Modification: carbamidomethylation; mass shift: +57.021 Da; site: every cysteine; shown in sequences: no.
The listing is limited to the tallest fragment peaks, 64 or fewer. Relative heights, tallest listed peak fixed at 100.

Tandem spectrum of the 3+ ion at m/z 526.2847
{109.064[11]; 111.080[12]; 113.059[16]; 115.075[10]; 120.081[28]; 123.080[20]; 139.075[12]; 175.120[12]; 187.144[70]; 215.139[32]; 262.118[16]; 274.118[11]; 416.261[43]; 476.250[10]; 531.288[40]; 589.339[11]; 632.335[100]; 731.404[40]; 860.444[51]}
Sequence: TLFNLQEVTDQIR
Confidence in the match: high, 99%
Could also be: none in contention
Modifications: none
Molecular formula: C69H113N19O23
Calculated mass: 1575.8257 Da
Precursor mass error: +4.2 ppm
Bond coverage: 9 of 12
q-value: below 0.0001
Peak labels:
632.335: y5
187.144: a2
860.444: y7
416.261: y3
731.404: y6
531.288: y4
215.139: b2
120.081: imm F
262.118: int. FN
175.120: y1
589.339: b5
476.250: b4

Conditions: Derived from Chlamydomonas reinhardtii. Conditions of this sample: material: soluble secretome of mating gametes; extract: SDS-PAGE gel slice, tryptic digest. The protease used was trypsin. These spectra were measured on Orbitrap Fusion.